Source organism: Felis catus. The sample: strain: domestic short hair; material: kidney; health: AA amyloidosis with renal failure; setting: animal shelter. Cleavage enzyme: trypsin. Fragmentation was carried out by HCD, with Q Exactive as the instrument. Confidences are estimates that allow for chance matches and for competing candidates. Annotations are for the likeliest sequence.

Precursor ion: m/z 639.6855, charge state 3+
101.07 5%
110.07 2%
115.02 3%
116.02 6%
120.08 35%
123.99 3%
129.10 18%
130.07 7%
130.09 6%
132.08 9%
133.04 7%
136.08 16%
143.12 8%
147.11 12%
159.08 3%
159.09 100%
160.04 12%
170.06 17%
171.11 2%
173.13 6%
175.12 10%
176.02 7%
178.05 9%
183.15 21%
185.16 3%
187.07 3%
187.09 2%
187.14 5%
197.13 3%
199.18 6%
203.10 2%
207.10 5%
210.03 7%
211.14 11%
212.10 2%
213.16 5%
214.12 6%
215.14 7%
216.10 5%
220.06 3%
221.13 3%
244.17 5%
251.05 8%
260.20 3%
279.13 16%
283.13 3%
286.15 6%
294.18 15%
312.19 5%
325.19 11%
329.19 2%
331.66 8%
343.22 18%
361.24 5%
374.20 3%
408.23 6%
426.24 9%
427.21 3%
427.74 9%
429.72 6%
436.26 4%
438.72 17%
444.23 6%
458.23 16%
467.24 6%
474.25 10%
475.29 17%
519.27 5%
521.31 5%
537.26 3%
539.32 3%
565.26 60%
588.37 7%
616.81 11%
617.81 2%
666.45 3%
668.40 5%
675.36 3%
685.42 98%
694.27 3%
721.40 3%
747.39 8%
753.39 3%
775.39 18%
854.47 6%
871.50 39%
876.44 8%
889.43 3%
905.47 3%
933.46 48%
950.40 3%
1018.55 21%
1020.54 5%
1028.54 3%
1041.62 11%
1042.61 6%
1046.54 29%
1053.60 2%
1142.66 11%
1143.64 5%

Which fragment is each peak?
147.11 = y1, 260.20 = y2, 361.24 = y3, 475.29 = y4, 588.37 = y5, 685.42 = y6, 343.22 = y6++, 871.50 = y7, 436.26 = y7++, 1041.62 = y9, 521.31 = y9++, 1142.66 = y10, 565.26 = b4, 283.13 = b4++, 331.66 = b5++, 775.39 = b6, 876.44 = b7, 438.72 = b7++, 933.46 = b8, 467.24 = b8++, 1046.54 = b9, 616.81 = b10++, 129.10 = y1-H2O, 130.09 = y1-NH3, 668.40 = y6-NH3, 854.47 = y7-NH3, 427.74 = y7-NH3++, 429.72 = b7-H2O++, 458.23 = b8-H2O++, 1028.54 = b9-H2O, 537.26 = a4, 747.39 = a6, 905.47 = a8, 1018.55 = a9, 143.12 = internal GI-CO, 159.08 = internal TG, 171.11 = internal GI, 183.15 = internal PL-CO, 187.14 = internal LT-CO, 197.13 = internal LT-H2O, 211.14 = internal PL, 215.14 = internal LT, 216.10 = internal NT, 294.18 = internal PLT-H2O, 312.19 = internal PLT, 325.19 = internal PIN, 426.24 = internal PINT, 539.32 = internal PINTL, 120.08 = imm F, 133.04 = imm C(cam), 159.09 = imm W

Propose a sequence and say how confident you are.
RFTC(cam)PLTGIWPINTLK
Chance of being right: 99%